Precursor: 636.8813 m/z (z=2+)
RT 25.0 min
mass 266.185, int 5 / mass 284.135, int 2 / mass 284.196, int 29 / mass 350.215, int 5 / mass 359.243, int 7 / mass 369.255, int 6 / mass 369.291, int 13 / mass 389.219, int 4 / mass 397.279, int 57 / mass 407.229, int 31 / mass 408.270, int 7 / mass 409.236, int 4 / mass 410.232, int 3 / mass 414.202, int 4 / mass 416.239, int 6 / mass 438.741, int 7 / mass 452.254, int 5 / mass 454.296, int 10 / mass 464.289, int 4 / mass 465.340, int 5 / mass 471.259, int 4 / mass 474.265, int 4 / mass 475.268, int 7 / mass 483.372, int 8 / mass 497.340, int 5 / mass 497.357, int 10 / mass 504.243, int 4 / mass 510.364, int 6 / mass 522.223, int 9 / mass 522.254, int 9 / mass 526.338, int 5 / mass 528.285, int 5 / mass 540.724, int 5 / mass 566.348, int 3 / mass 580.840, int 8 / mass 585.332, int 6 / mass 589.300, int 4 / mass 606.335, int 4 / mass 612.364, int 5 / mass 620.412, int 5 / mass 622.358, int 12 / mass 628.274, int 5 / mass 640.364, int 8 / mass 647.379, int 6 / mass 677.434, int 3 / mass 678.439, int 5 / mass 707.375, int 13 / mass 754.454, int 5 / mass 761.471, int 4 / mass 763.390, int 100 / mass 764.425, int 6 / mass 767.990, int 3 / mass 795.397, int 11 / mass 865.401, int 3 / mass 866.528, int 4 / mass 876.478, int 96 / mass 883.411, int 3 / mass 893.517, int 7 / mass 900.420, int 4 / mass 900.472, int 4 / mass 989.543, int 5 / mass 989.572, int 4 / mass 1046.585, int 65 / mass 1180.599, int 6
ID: LIGILGALDPYK [0.99]
Modified residues: none | Chemical formula: C61H101N13O16 | Precursor error: -0.7 ppm | Species: Saccharomyces cerevisiae | Observed mass: 1271.748 Da | Order not shown by the fragments: G6-L8, P10-K12
Identified fragments:
mass 266.185, int 5, label b3-H2O+ / mass 284.135, int 2, label unknown / mass 284.196, int 29, label b3+ / mass 350.215, int 5, label unknown / mass 359.243, int 7, label unknown / mass 369.255, int 6, label unknown / mass 369.291, int 13, label unknown / mass 389.219, int 4, label y3-H2O+ / mass 397.279, int 57, label b4+ / mass 407.229, int 31, label y3+ / mass 408.270, int 7, label unknown / mass 409.236, int 4, label unknown / mass 410.232, int 3, label unknown / mass 414.202, int 4, label unknown / mass 416.239, int 6, label unknown / mass 438.741, int 7, label y8++ / mass 452.254, int 5, label unknown / mass 454.296, int 10, label unknown / mass 464.289, int 4, label unknown / mass 465.340, int 5, label unknown / mass 471.259, int 4, label unknown / mass 474.265, int 4, label unknown / mass 475.268, int 7, label unknown / mass 483.372, int 8, label unknown / mass 497.340, int 5, label unknown / mass 497.357, int 10, label unknown / mass 504.243, int 4, label y4-H2O+ / mass 510.364, int 6, label b5+ / mass 522.223, int 9, label unknown / mass 522.254, int 9, label y4+ / mass 526.338, int 5, label unknown / mass 528.285, int 5, label unknown / mass 540.724, int 5, label unknown / mass 566.348, int 3, label unknown / mass 580.840, int 8, label unknown / mass 585.332, int 6, label unknown / mass 589.300, int 4, label unknown / mass 606.335, int 4, label unknown / mass 612.364, int 5, label unknown / mass 620.412, int 5, label b7-H2O+ / mass 622.358, int 12, label unknown / mass 628.274, int 5, label unknown / mass 640.364, int 8, label unknown / mass 647.379, int 6, label unknown / mass 677.434, int 3, label unknown / mass 678.439, int 5, label unknown / mass 707.375, int 13, label unknown / mass 754.454, int 5, label unknown / mass 761.471, int 4, label unknown / mass 763.390, int 100, label y7+ / mass 764.425, int 6, label unknown / mass 767.990, int 3, label unknown / mass 795.397, int 11, label unknown / mass 865.401, int 3, label unknown / mass 866.528, int 4, label b9+ / mass 876.478, int 96, label y8+ / mass 883.411, int 3, label unknown / mass 893.517, int 7, label unknown / mass 900.420, int 4, label unknown / mass 900.472, int 4, label unknown / mass 989.543, int 5, label unknown / mass 989.572, int 4, label y9+ / mass 1046.585, int 65, label y10+ / mass 1180.599, int 6, label unknown

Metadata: The sample was taken from Saccharomyces cerevisiae. The protein sample was treated with trypsin for digestion. Analysis was carried out on timsTOF Pro.